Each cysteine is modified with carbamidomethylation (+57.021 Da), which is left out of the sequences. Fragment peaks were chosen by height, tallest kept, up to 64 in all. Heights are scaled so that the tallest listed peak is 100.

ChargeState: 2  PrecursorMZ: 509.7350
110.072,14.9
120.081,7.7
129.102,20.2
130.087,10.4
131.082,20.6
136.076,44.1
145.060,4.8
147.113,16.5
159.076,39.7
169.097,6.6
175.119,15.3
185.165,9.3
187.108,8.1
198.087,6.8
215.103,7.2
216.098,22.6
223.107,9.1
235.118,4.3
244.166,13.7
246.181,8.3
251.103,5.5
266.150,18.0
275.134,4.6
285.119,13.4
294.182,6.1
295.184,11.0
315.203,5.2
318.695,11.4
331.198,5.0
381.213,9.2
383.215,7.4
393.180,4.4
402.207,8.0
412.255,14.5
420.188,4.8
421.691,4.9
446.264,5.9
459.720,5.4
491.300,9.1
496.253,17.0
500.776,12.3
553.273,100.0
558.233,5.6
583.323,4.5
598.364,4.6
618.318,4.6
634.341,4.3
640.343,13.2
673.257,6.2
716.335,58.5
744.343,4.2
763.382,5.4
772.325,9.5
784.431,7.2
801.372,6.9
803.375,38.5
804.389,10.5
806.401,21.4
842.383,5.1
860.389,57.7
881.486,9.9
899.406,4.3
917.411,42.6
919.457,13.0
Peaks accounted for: 175.119 y1 +R, 496.253 y4 +GTY, 553.273 y5 +G, 716.335 y6 +Y, 803.375 y7 +S, 860.389 y8 +G, 917.411 y9 +G, 159.076 b2 +TG, 216.098 b3 +G, 393.180 y7-H2O++, 842.383 y8-H2O, 421.691 y8-H2O++, 899.406 y9-H2O, 198.087 b3-H2O, 285.119 b4-H2O, 131.082 a2, 145.060 int(GS), 223.107 int(SY-CO), 251.103 int(SY), 136.076 immonium Y
Proposed peptide: TGGSYGGTYR, 0.99
Modifications: none; Formula: C43H63N13O16; Calculated mass: 1017.4516 Da; Mass error: +3.8 ppm; Share of listed intensity explained: 57%; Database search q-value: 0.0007; Taxon: Saccharomyces cerevisiae; Specificity: one end was not made by the enzyme; Order not shown by the fragments: G7-Y9

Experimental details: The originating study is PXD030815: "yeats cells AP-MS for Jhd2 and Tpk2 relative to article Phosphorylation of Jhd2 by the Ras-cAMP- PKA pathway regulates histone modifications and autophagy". The sample comes from Saccharomyces cerevisiae. The sample: material: affinity-purified protein complexes from cell lysate; medium: YPD rich medium; time: grown to OD600 1.0; extract: anti-FLAG or IgG bead affinity purification, on-bead trypsin digest. Peptides were produced with trypsin as the protease. Acquired on Q Exactive HF with HCD.